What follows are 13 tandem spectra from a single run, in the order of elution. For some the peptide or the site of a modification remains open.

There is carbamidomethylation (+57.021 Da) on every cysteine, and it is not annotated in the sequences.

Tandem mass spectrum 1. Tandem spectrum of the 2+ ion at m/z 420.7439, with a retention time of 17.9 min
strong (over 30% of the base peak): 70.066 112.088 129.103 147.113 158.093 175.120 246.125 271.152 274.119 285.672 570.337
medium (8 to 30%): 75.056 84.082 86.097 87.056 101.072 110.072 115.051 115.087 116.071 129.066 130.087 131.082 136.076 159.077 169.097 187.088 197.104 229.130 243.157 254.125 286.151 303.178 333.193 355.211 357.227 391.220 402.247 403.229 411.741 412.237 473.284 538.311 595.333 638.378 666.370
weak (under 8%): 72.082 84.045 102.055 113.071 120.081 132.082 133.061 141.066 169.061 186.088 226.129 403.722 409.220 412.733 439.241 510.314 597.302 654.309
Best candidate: GGRPAVGAR - near certain
Formula: C34H61N15O10 | Cleavages seen: 7 of 8 | Protein's organism: Ectocarpus siliculosus | Cleavage: one end was not made by the enzyme
Interpreted peaks: 175.120 y1 | 570.337 y6 | 271.152 b3 | 285.672 y6 2+ | 70.066 immonium P | 158.093 y1-NH3 | 112.088 immonium R-NH3 | 115.051 b2 | 254.125 b3-NH3 | 303.178 y3 | 355.211 y7-NH3 2+ | 243.157 a3 | 87.056 a2 | 129.066 int. GA | 229.130 y2-NH3 | 411.741 parent-H2O 2+ | 638.378 a8 | 595.333 b7 | 286.151 y3-NH3 | 538.311 b6 | 666.370 b8 | 169.097 int. PA | 473.284 y5 | 101.072 int. GA-CO | 402.247 y4 | 72.082 immonium V | 510.314 a6 | 439.241 b5

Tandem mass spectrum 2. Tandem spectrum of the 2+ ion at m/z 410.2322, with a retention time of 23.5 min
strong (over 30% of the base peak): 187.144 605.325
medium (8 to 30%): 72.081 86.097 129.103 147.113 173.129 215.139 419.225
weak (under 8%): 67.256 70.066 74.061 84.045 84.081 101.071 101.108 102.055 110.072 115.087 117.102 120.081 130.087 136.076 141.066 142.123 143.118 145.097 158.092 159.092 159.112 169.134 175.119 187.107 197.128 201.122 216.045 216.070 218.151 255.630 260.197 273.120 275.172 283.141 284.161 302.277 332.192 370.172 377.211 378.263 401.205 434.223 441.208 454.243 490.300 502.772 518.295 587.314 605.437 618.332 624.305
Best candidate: TISVSGGAK - near certain
Formula: C34H62N10O13 | Cleavages seen: 7 of 8 | Protein's organism: Ectocarpus siliculosus | Cleavage: one end was not made by the enzyme
Interpreted peaks: 187.144 a2 | 605.325 y7 | 86.097 immonium L/I | 215.139 b2 | 419.225 y5 | 147.113 y1 | 129.103 y1-H2O | 72.081 immonium V | 84.081 immonium K-NH3 | 332.192 y4 | 130.087 y1-NH3 | 74.061 a1 | 518.295 y6 | 201.122 y2-NH3 | 218.151 y2 | 275.172 y3 | 197.128 b2-H2O | 187.107 int. SV | 159.112 int. SV-CO | 273.120 int. SGGA | 284.161 b3-H2O | 587.314 y7-H2O | 101.108 immonium K

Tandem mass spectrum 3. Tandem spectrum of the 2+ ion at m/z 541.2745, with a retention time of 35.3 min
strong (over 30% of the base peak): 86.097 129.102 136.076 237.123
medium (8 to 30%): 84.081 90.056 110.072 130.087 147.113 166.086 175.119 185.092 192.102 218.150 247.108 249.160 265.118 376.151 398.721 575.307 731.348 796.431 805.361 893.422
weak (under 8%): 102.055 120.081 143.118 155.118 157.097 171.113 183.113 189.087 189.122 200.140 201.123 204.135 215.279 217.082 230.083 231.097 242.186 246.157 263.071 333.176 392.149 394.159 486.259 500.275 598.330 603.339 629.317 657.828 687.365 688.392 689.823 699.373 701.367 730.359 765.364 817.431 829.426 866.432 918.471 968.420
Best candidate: YTEIKEEVA - near certain
Formula: C48H76N10O18 | Cleavages seen: 6 of 8 | Protein's organism: Ectocarpus siliculosus | Cleavage: one end was not made by the enzyme
Interpreted peaks: 136.076 immonium Y | 86.097 immonium L/I | 237.123 a2 | 265.118 b2 | 84.081 immonium K-NH3 | 247.108 b2-H2O | 90.056 y1 | 376.151 b3-H2O | 893.422 b7 | 575.307 y5 | 102.055 immonium E | 486.259 int. KEEV | 817.431 y7 | 189.122 y2 | 171.113 y2-H2O | 394.159 b3 | 500.275 int. EIKE | 688.392 y6 | 918.471 y8

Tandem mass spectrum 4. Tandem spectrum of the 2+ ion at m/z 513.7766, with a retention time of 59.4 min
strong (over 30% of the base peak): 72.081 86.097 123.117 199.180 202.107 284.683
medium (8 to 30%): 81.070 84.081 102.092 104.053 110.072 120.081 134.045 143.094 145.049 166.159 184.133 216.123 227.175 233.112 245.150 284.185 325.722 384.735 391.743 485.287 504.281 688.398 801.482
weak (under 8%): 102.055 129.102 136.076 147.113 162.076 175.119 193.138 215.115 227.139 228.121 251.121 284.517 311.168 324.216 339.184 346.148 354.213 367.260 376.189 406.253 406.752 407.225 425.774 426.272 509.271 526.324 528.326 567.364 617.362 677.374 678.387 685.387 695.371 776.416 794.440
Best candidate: VPTPNVSVVD - likely
Interpreted peaks: 72.081 immonium V | 134.045 y1 | 233.112 y2 | 695.371 b7 | 794.440 b8 | 509.271 b5

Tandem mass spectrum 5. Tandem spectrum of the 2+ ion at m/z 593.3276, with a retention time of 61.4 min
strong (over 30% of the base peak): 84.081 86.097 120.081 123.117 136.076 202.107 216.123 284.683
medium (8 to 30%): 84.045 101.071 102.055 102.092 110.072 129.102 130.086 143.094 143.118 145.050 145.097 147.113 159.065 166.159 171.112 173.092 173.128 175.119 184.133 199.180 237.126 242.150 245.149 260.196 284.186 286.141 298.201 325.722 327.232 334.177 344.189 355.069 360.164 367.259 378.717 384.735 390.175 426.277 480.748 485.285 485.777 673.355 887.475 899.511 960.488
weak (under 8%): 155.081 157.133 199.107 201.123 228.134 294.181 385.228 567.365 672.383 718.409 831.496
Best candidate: DGLNLQFHLK with an M+1 precursor - toss-up
Interpreted peaks: 86.097 immonium L/I | 84.081 immonium K-NH3 | 120.081 immonium F | 129.102 y1-H2O | 147.113 y1 | 84.045 immonium Q-NH3 | 110.072 immonium H | 260.196 y2 | 130.086 y1-NH3 | 286.141 b3 | 101.071 immonium Q | 899.511 y7 | 672.383 y5

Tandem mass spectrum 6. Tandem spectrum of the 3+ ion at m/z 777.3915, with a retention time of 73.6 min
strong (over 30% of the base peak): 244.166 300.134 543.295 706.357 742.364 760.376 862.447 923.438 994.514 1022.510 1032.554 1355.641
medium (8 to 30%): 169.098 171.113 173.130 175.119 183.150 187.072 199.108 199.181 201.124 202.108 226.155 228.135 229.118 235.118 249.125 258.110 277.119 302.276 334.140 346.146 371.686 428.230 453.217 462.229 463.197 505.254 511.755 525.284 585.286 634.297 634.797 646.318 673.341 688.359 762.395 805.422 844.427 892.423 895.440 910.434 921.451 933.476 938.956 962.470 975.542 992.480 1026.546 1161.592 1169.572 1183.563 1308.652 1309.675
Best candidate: RYNAPASYVFEGIGVYPW[Oxidation]PK - likely; alternatively RYNAPASYVFEGIGVYP[Oxidation]WPK - long shot
Interpreted peaks for the first candidate: 923.438 b8 | 1022.510 b9 | 862.447 y7 | 543.295 y4 | 244.166 y2 | 760.376 b7 | 706.357 y5 | 1032.554 y9 | 742.364 b7-H2O | 300.134 int. PW[Oxidation] | 994.514 a9 | 1355.641 b12 | 277.119 int. FE | 334.140 int. FEG | 1308.652 y11 | 453.217 b8-H2O 2+ | 505.254 b4 | 895.440 a8 | 1161.592 y10 | 673.341 b6 | 805.422 y6 | 228.135 int. GIG | 171.113 int. GI | 187.072 int. EG | 511.755 b9 2+ | 1169.572 b10 | 428.230 y3-H2O | 249.125 int. FE-CO | 226.155 y2-H2O | 371.686 b7-H2O 2+ | 463.197 int. YPW[Oxidation] | 646.318 y11-NH3 2+ | 975.542 y8 | 525.284 y4-H2O | 462.229 b8 2+ | 169.098 int. AP | 585.286 b10 2+

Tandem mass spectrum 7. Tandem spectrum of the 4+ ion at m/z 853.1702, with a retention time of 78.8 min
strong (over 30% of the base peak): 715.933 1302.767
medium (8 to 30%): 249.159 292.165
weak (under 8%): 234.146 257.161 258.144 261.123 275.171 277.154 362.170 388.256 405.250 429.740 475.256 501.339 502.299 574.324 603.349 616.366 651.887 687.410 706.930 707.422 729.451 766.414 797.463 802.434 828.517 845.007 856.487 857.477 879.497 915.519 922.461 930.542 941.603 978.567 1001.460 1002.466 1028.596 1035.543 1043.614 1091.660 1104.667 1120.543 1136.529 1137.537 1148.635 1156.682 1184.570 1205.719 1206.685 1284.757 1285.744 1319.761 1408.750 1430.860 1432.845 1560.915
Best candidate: AAQM[Oxidation]GILAM[Dioxidation]MVHEQLSNQPYIINDLAGAAYK - long shot; alternatively AAQM[Oxidation]GILAMM[Dioxidation]VHEQLSNQPYIINDLAGAAYK - long shot; alternatively AAQMGILAM[Dioxidation]M[Oxidation]VHEQLSNQPYIINDLAGAAYK - long shot
Interpreted peaks for the first candidate: 292.165 y2-H2O | 1035.543 y10 | 922.461 y9 | 1002.466 b10-CH4SO | 1001.460 b18 2+ | 1148.635 y11 | 1408.750 y13

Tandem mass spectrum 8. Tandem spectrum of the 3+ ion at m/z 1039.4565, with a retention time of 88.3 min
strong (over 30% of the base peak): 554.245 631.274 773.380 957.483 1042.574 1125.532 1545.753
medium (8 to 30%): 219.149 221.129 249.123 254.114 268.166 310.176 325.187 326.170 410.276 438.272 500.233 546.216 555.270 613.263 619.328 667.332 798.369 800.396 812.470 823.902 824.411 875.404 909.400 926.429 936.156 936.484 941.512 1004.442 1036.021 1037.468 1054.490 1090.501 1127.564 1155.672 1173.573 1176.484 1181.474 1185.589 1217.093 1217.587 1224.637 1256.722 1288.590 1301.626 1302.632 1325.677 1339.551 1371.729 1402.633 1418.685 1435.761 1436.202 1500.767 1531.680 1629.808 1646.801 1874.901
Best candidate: SPSVEMP[Oxidation]FEGDYTQENYAQQMIDEYK with an M+1 precursor - very likely
Formula: C135H195N31O50S2 | Cleavages seen: 12 of 25 | Protein's organism: Ectocarpus siliculosus
Interpreted peaks: 1125.532 y9 | 554.245 y4 | 631.274 b6 | 500.233 b5 | 798.369 y6 | 926.429 y7 | 1054.490 y8 | 1288.590 y10 | 1402.633 y11 | 667.332 y5 | 310.176 y2 | 1037.468 y8-NH3 | 1531.680 y12 | 613.263 b6-H2O | 909.400 y7-NH3 | 254.114 b3-H2O

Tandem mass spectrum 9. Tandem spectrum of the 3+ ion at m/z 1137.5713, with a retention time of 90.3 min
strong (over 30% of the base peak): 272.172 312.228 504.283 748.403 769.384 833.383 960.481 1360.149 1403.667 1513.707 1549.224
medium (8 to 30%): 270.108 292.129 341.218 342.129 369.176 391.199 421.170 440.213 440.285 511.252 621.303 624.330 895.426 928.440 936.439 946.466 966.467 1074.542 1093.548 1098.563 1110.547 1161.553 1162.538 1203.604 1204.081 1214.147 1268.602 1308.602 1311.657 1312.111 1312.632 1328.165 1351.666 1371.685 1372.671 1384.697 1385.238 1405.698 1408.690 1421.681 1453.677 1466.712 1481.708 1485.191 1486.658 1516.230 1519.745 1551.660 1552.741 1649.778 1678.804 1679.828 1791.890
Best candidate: VLVAGYSPSEADDSLIIKELM[Oxidation]SNPDTFVEPR with an M+2 precursor - near certain
Formula: C150H238N36O52S | Cleavages seen: 17 of 30 | Protein's organism: Ectocarpus siliculosus
Interpreted peaks: 1360.149 y24 2+ | 1403.667 y25 2+ | 272.172 y2 | 312.228 b3 | 960.481 y8 | 748.403 y6 | 1513.707 y27 2+ | 1549.224 y28 2+ | 1328.165 y24-CH4SO 2+ | 1161.553 y10 | 1421.681 y12 | 1372.671 b26-H2O 2+ | 1678.804 y14 | 1485.191 y26 2+ | 1791.890 y15 | 1351.666 y24-NH3 2+ | 341.218 int. LVAG | 1203.604 y21 2+ | 1308.602 y11 | 391.199 int. VAGY | 1481.708 y27-CH4SO 2+ | 440.285 b5 | 1311.657 y23 2+ | 1074.542 b11 | 1110.547 y19 2+ | 292.129 int. AGY

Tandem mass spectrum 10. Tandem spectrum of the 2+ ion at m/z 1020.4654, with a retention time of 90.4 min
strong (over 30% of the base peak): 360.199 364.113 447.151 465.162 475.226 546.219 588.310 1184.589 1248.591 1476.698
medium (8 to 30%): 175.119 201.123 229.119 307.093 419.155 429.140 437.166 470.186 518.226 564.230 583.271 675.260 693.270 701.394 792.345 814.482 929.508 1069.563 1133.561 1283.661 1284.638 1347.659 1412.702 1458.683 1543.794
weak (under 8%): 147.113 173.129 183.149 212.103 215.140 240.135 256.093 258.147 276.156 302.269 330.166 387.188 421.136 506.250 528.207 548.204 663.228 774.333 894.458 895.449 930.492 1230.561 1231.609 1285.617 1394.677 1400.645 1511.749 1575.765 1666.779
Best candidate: [Formyl]-YDGTVEVDGM[Oxidation]DLILDGQR - very likely
Formula: C85H134N22O34S | Cleavages seen: 14 of 17 | Protein's organism: Ectocarpus siliculosus
Interpreted peaks: 447.151 b4-H2O | 546.219 b5-H2O | 360.199 y3 | 588.310 y5 | 1248.591 y11 | 465.162 b4 | 475.226 y4 | 1476.698 y13 | 1184.589 y11-CH4SO | 364.113 b3 | 1347.659 y12 | 1133.561 y10 | 701.394 y6 | 307.093 b2 | 1069.563 y10-CH4SO | 1412.702 y13-CH4SO | 693.270 b6 | 564.230 b5 | 1283.661 y12-CH4SO | 175.119 y1 | 675.260 b6-H2O | 929.508 y8 | 814.482 y7 | 229.119 int. VE | 201.123 int. TV | 437.166 a4 | 792.345 b7 | 1458.683 y13-H2O | 387.188 int. GTVE | 1575.765 y14 | 173.129 int. TV-CO | 258.147 int. GTV | 330.166 int. TVE | 774.333 b7-H2O | 240.135 int. GTV-H2O

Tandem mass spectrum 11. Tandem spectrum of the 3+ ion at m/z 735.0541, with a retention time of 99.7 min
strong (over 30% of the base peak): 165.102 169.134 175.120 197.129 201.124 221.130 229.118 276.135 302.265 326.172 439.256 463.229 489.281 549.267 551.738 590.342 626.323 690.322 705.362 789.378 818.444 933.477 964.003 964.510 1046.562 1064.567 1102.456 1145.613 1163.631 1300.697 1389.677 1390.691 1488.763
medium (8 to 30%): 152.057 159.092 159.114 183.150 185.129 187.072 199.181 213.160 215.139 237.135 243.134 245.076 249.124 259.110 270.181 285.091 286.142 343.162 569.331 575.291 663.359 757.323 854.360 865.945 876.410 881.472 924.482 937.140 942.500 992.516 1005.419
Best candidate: FQPVEIVDEVIDLDTKWR with an M+1 precursor - near certain
Formula: C101H156N24O31 | Cleavages seen: 12 of 17 | Protein's organism: Ectocarpus siliculosus
Interpreted peaks: 326.172 int. PVE | 276.135 b2 | 1046.562 y8 | 175.120 y1 | 964.510 y16 2+ isotope | 1390.691 y11 isotope | 933.477 y7 | 705.362 y5 | 1488.763 y12 | 1389.677 y11 | 1145.613 y9 | 964.003 y16 2+ | 489.281 y3 | 818.444 y6 | 590.342 y4 | 865.945 y14 2+ | 259.110 b2-NH3 | 159.092 immonium W

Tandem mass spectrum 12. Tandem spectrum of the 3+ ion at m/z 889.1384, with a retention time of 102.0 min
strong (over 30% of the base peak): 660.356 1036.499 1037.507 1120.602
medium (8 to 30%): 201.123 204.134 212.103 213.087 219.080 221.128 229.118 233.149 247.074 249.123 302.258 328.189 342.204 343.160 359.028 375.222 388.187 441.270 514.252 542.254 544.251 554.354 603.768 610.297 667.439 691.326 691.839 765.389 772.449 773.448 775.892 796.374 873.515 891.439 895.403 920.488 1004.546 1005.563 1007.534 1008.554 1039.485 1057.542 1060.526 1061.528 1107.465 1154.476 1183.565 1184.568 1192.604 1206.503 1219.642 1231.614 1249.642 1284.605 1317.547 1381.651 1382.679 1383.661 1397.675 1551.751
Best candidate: VDIILLM[Oxidation]SVNPGFGGQSFIPSTLDK with an M+1 precursor - likely; alternatively VDIILLMSVNP[Oxidation]GFGGQSFIPSTLDK with an M+1 precursor - long shot
Protein's organism: Ectocarpus siliculosus
Interpreted peaks for the first candidate: 660.356 y6 | 328.189 b3 | 1007.534 y9 | 775.892 y15 2+ | 773.448 y7 | 441.270 b4 | 1249.642 y12 | 514.252 int. PSTLD | 375.222 y3 | 544.251 int. PGFGGQ | 554.354 b5 | 1192.604 y11 | 342.204 int. DII | 1231.614 y12-H2O | 667.439 b6

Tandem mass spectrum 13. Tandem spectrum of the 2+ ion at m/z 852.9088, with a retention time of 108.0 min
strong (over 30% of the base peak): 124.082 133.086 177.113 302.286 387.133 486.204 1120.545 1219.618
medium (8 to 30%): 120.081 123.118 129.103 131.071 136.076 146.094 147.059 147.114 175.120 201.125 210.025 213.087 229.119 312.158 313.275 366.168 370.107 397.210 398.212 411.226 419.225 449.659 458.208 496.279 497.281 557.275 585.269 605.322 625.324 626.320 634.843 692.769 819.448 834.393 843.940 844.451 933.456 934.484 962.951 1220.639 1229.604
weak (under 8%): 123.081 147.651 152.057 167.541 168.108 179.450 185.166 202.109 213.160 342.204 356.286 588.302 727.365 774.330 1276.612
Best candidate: no confident match

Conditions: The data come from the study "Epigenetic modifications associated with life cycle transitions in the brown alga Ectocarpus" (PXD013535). The sample is from Ectocarpus siliculosus. Experimental condition: strain: Ec32; material: histones from isolated nuclei; extract: acid-extracted histones, SDS-PAGE gel band, protease digest. Proteolytic enzyme: trypsin. Fragment spectra were generated by HCD and measured on Q Exactive HF-X.